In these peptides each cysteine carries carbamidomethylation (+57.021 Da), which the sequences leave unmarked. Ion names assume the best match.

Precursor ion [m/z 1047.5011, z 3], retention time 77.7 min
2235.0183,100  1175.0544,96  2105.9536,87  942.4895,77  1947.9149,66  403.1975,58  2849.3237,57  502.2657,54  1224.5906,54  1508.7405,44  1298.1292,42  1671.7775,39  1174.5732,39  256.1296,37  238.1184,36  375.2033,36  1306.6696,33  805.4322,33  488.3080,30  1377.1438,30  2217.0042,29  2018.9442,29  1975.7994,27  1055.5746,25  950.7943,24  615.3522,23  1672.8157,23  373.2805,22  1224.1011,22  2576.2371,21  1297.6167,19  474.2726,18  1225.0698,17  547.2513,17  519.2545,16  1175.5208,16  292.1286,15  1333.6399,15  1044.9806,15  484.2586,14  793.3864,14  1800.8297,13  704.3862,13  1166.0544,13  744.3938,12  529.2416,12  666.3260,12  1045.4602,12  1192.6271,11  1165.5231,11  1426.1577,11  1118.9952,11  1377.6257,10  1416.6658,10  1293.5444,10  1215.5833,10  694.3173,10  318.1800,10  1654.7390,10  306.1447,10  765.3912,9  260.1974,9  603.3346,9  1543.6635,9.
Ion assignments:
mz,ion
260.20,y2 +IK
373.28,y3 +L
488.31,y4 +D
603.33,y5 +D
704.39,y6 +T
805.43,y7 +T
942.49,y8 +H
1055.57,y9 +I
1192.63,y10 +H
1306.67,y11 +N
1508.74,y13 +SD
1671.78,y14 +Y
1800.83,y15 +E
1947.91,y16 +F
2018.94,y17 +A
2105.95,y18 +S
2235.02,y19 +E
1174.57,y20^2 +I
1224.10,y21^2 +V
1297.62,y22^2 +F
2849.32,y25 +PSA
292.13,b3 +AGY
547.25,b6 +PSA
694.32,b7 +F
793.39,b8 +V
1654.74,y14-NH3
1044.98,y18-NH3^2
2217.00,y19-H2O
1166.05,y20-NH3^2
1215.58,y21-NH3^2
2576.24,y22-H2O
1416.67,y25-NH3^2
529.24,b6-H2O
519.25,a6
666.33,a7
765.39,a8
238.12,internal PSA-H2O
256.13,internal PSA
306.14,internal SAF
318.18,internal AFV
403.20,internal PSAF
502.27,internal PSAFV
615.35,internal PSAFVI
1298.13,y22^2+i
Proposed peptides:
1) AGYPSAFVIESAFEYSDNHIHTTDDLIK (prob. 0.99)
Modified residues: none
Calculated monoisotopic mass: 3139.4775 Da
Error: +1.3 ppm

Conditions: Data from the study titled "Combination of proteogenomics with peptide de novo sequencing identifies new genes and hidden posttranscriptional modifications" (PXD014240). In terms of species, the sample is from Sordaria macrospora. The peptides result from digestion with trypsin.